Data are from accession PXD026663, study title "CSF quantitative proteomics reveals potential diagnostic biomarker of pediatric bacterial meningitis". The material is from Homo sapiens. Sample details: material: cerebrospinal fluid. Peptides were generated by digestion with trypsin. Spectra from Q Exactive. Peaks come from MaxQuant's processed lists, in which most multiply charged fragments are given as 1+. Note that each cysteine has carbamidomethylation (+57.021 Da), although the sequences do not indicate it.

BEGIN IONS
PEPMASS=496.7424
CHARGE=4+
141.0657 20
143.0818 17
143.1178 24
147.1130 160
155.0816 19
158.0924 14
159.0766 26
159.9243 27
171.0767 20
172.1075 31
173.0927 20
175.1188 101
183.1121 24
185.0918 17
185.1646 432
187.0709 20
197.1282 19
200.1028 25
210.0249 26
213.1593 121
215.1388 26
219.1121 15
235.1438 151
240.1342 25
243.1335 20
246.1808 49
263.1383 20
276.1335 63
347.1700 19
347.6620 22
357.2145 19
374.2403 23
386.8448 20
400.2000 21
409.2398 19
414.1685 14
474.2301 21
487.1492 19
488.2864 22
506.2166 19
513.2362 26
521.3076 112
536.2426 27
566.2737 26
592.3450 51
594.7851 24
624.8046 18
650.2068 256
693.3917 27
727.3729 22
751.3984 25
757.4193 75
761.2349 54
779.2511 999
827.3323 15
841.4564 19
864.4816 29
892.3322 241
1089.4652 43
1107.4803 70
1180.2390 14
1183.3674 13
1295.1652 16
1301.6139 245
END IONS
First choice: YVHKDETM[Oxidation]SPSTAFQVK
Certainty: 0.99
Modifications: oxidation on M8 | Elemental formula: C87H134N22O29S | Calculated monoisotopic mass: 1982.9408 Da | Error: -0.1 ppm | Cleavages seen: 9 of 16 | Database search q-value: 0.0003 | Protein's organism: Homo sapiens | Observed mass: 1982.940 Da | Stretches of unproven order: Y1-V2, K4-S9, P10-S11
Annotation: 147.11 -> y1 | 246.18 -> y2 | 374.24 -> y3 | 521.31 -> y4 | 592.35 -> y5 | 693.39 -> y6 | 263.14 -> b2 | 400.20 -> b3 | 1107.48 -> b9 | 357.21 -> y3-NH3 | 1089.47 -> b9-H2O | 235.14 -> a2